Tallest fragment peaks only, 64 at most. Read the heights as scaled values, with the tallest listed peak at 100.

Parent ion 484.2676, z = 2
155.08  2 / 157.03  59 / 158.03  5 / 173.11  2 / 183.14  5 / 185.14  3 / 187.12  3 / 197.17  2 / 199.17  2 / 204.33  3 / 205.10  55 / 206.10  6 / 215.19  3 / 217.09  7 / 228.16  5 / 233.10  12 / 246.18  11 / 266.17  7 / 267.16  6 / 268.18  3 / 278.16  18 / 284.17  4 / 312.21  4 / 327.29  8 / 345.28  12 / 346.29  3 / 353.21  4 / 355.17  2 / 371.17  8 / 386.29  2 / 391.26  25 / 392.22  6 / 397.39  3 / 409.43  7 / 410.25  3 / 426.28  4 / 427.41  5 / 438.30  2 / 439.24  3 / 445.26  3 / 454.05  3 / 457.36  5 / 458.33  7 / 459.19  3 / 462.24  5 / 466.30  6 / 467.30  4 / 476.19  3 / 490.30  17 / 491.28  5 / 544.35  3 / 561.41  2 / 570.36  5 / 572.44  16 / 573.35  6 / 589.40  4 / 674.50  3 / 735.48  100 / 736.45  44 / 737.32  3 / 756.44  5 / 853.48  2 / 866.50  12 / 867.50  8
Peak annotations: 246.18 y2 +VK | 345.28 y3 +V | 458.33 y4 +I | 572.44 y5 +N | 735.48 y6 +Y | 866.50 y7 +M | 233.10 b2 +TM | 228.16 y2-H2O | 327.29 y3-H2O | 215.19 b2-H2O | 205.10 a2 | 573.35 y5 13C | 736.45 y6 13C | 867.50 y7 13C
Candidate: TMYNIVVK
Est. probability: 0.99
Competing matches: none
Molecular formula: C44H74N10O12S; Calculated mass: 966.5208 Da; Precursor error: -0.2 ppm; Matched intensity: 50%; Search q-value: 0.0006; Order not shown by the fragments: V7-K8

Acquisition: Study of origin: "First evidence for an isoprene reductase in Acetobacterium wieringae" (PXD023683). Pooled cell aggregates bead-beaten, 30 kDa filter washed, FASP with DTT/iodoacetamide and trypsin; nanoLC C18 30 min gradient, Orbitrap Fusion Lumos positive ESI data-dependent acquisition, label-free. Experimental condition: organism: enrichment culture (Acetobacterium wieringae and Comamonas sp.); material: cells; medium: H2/bicarbonate minimal medium; treatment: isoprene; time: 10 days. The peptides come from proteins digested with trypsin. Fragment spectra were generated by HCD and measured on Orbitrap Fusion Lumos. Low-resolution MS/MS; allow 0.5 m/z on fragment masses.